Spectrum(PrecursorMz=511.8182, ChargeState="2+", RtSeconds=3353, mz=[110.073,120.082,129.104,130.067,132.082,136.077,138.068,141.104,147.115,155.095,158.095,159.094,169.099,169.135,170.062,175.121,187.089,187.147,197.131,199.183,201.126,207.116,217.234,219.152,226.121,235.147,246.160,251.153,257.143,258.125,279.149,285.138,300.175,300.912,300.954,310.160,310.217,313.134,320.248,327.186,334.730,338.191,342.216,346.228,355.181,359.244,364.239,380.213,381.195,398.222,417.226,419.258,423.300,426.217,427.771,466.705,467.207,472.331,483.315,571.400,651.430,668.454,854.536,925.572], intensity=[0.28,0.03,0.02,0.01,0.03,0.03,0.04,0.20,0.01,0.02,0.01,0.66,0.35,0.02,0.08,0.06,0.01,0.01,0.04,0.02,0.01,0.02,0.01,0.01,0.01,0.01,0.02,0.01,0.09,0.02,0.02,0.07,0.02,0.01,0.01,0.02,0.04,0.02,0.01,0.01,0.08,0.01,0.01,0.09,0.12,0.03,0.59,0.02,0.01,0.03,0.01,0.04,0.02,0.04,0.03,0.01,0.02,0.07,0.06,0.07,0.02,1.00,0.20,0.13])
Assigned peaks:
ion	m/z
y1	175.121
y2	246.160
y3	359.244
y4	472.331
y5	571.400
y6	668.454
y6^2	334.730
y7	854.536
y7^2	427.771
y8	925.572
b2	169.099
b3	355.181
y1-NH3	158.095
y3-NH3	342.216
y6-NH3	651.430
y7-NH3^2	419.258
a2	141.104
a3	327.186
PV-CO internal	169.135
PV internal	197.131
AW internal	258.125
PVI internal	310.217
PVII internal	423.300
imm W	159.094
ID: PAWPVIIAR
Posterior probability: 0.99
PTMs: none; Formula: C50H79N13O10; Matched intensity: 64%; Cleavages seen: 8 of 8; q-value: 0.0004; Order not shown by the fragments: none

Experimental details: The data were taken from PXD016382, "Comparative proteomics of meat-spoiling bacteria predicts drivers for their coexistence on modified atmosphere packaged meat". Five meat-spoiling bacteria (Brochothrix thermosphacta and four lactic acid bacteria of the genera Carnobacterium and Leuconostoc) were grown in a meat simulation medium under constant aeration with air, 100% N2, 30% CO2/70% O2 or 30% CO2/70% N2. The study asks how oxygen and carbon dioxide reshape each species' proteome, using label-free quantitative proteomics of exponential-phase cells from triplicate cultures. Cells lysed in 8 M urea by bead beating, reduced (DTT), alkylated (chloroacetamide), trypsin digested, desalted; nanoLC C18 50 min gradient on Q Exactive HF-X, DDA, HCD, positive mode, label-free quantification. Recorded for this sample: material: bacterial cells; medium: meat simulation medium; time: exponential growth phase. For digestion, trypsin was used. Instrument: Q Exactive HF-X, HCD.